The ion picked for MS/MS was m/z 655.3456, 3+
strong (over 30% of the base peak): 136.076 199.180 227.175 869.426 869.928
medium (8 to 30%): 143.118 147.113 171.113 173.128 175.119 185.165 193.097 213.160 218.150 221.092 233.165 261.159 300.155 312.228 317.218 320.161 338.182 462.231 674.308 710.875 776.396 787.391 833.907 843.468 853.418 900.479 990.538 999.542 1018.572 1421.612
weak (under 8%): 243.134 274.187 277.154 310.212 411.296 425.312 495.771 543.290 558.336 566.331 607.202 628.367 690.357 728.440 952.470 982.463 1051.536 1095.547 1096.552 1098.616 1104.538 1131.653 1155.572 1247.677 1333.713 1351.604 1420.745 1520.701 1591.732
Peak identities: 147.113 (y1+), 199.180 (a2+), 218.150 (y2+), 227.175 (b2+), 300.155 (internal IAD), 317.218 (y3+), 566.331 (y10++), 628.367 (y6+), 710.875 (y13++), 776.396 (y14++), 833.907 (y15++), 869.426 (y16++), 869.928 (y16++ isotope), 1018.572 (y9+), 1131.653 (y10+), 1333.713 (y12+), 1420.745 (y13+)
Best candidate: LIADMSSDIFSRPVDVAK
ID confidence: confident, 99%
Mass error: +3.3 ppm; Bond coverage: 11 of 17; Residues whose order the peaks leave open: S7-D8, F10-R12, P13-D15

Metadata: The digest was prepared with trypsin. The peptides were measured on Q Exactive HF.